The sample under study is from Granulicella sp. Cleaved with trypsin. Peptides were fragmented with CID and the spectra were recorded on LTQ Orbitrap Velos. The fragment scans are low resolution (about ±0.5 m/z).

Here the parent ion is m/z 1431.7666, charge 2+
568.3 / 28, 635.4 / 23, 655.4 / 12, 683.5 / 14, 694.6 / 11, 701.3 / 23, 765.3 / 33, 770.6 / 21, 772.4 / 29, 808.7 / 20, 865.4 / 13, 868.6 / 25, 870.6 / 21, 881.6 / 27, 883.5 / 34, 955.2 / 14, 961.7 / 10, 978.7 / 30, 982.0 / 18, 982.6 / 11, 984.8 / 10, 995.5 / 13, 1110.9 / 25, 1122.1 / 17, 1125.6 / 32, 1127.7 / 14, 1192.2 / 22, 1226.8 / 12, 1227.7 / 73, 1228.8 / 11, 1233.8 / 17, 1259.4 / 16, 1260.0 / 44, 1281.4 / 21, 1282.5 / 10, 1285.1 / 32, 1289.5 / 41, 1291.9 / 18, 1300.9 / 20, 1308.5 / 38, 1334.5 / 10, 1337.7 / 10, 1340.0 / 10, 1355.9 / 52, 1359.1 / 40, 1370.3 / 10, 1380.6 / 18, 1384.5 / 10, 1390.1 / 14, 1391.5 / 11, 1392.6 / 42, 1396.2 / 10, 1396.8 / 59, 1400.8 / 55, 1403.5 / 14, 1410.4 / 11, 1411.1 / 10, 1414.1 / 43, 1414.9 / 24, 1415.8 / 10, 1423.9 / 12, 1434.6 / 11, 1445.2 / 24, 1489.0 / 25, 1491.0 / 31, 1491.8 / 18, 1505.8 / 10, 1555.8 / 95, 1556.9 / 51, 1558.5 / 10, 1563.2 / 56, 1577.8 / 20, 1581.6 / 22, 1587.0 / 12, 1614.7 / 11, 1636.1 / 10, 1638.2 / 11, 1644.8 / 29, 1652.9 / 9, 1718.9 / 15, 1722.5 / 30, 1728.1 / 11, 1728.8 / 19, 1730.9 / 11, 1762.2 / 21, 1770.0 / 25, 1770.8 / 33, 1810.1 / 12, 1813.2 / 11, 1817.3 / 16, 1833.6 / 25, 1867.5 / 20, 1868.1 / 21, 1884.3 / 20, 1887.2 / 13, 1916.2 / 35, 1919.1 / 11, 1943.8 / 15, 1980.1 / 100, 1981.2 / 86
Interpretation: DLLLLDVTPLTLSIETM[+15.9949]GGVATGM[+15.9949]ITR
Reliability: 90%
Alternative assignments: none close
Modified residues: oxidation on M17 and oxidation on M24
Cleavages seen: 11 of 26
Order not shown by the fragments: D1-L5, V7-T8, P9-L10, T11-L12, S13-I14, G18-V20, T22-R27
Marked peaks: [(1980.1, "y19"), (1555.8, "y15"), (1981.2, "y19 M+1"), (1355.9, "y13"), (1556.9, "y15 M+1"), (883.5, "b8"), (765.3, "y7"), (1770.8, "y17 M+1"), (1125.6, "y11"), (978.7, "y10"), (568.3, "b5"), (1770.0, "y17"), (683.5, "b6"), (655.4, "a6"), (1226.8, "y12"), (694.6, "y6"), (1337.7, "y13-H2O")]